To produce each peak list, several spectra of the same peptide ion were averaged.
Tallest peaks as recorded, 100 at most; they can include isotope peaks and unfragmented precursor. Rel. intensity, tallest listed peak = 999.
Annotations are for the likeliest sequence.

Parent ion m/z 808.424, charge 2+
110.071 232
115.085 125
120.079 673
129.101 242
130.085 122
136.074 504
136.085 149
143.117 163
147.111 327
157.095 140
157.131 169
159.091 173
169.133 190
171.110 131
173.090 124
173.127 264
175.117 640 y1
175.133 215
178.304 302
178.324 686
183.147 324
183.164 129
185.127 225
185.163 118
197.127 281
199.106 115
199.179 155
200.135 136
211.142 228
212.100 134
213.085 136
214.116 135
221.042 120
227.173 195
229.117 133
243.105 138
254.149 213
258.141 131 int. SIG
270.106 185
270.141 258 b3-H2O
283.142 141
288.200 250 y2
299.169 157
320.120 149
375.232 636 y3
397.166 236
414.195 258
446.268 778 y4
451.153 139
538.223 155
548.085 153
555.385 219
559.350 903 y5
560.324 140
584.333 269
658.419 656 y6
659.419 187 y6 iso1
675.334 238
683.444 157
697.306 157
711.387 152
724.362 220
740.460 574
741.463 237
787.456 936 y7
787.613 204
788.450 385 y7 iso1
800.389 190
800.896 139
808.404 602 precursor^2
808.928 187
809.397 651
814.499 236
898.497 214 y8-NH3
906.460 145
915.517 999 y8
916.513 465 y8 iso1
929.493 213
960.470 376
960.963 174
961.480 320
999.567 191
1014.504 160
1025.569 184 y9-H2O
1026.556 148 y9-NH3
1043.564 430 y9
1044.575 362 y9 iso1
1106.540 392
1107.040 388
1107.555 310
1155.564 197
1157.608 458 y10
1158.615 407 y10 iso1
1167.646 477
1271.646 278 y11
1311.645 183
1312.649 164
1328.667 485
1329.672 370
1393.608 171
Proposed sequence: SSIGNNQQEVLASLR (prob. 99%)
Elemental formula: C66H114N22O25
Calculated monoisotopic mass: 1614.8325 Da
Matched intensity: 36%
Bond coverage: 11 of 14
From protein: 3-oxoacyl-[acyl-carrier-protein] synthase 1 (fabB, P0A953)
Protein's organism: Escherichia coli

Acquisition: Species sampled: Escherichia coli. The method of fragmentation was HCD.